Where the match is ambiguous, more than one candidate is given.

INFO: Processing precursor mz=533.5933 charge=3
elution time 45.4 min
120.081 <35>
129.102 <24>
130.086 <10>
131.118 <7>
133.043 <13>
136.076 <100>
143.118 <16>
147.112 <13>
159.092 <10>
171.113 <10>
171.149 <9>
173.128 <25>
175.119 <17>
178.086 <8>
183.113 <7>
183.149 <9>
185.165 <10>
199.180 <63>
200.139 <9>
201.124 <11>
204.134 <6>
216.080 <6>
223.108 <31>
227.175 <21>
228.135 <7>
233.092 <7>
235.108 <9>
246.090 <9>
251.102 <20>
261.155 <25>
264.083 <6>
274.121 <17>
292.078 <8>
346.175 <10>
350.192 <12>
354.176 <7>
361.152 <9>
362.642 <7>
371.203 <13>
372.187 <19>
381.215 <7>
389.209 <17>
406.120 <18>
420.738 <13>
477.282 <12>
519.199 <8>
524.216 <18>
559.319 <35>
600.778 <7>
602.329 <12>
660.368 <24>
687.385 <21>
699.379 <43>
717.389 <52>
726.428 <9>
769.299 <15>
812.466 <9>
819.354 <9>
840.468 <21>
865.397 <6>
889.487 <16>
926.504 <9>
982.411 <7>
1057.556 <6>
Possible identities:
1) YSLC(+57.02)MNIGTGIQNK: 0.99
Formula: C67H111N19O22S2
Monoisotopic mass: 1597.7592 Da
Mass error: -0.7 ppm
Bond coverage: 9 of 13
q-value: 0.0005
From protein: Uncharacterized protein (PSYICH_LOCUS10557, A0A9P0D1B3)
Residues: 61-74
Taxon: Psylliodes chrysocephalus
Fragment annotation: 129.102 (y1-H2O), 130.086 (y1-NH3), 133.043 (imm(C(cam))), 136.076 (imm(Y)), 143.118 (int IG-CO), 147.112 (y1), 171.113 (int IG), 173.128 (int SL-CO), 183.113 (int SL-H2O), 200.139 (int NI-CO), 201.124 (int SL), 223.108 (a2), 228.135 (int NI), 233.092 (b2-H2O), 246.090 (int MN), 251.102 (b2), 261.155 (y2), 264.083 (int C(+57.02)M-CO), 274.121 (int LC(+57.02)), 292.078 (int C(+57.02)M), 346.175 (b3-H2O), 350.192 (y7-H2O^2), 361.152 (int SLC(+57.02)), 371.203 (y3-H2O), 372.187 (y3-NH3), 389.209 (y3), 406.120 (int C(+57.02)MN), 524.216 (b4), 559.319 (y5), 660.368 (y6), 699.379 (y7-H2O), 717.389 (y7), 769.299 (b6), 812.466 (y8-H2O), 926.504 (y9-H2O)

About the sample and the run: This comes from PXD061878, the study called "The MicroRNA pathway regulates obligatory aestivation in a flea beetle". The specimen is from Psylliodes chrysocephalus. Sample conditions: material: whole body, adult females (pool of 4). Proteolysis: trypsin. Instrument used: Q Exactive. Fragmentation used: HCD.